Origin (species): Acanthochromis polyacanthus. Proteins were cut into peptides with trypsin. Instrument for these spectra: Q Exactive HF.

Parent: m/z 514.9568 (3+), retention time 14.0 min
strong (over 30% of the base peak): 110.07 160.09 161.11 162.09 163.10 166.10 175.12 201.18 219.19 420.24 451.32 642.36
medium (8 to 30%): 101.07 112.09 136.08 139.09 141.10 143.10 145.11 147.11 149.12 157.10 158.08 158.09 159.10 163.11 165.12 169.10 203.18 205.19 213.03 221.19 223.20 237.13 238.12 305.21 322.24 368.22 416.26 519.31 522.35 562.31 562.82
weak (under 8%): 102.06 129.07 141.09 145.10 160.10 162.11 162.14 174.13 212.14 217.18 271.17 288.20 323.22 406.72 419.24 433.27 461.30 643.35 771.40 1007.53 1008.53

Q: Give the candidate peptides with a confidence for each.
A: [iTRAQ8plex]-DVPREPEQLR [99%]

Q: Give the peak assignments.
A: 101.07 [Imm-Q]; 102.06 [Imm-E]; 112.09 [Imm-R-NH3]; 158.09 [y1-NH3]; 175.12 [y1]; 271.17 [y2-NH3]; 288.20 [y2]; 305.21 [tag ion]; 416.26 [y3]; 420.24 [b1]; 519.31 [b2]; 562.31 [y9++]; 642.36 [y5]; 771.40 [y6]; 1007.53 [y8-NH3]; 1008.53 [y8-NH3 13C]

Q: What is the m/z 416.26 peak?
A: The ion observed at m/z 416.26 is y3. It represents the last 3 residues (QLR), charge 1+.

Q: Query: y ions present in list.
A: y1, y2, y3, y5, y6 and y9.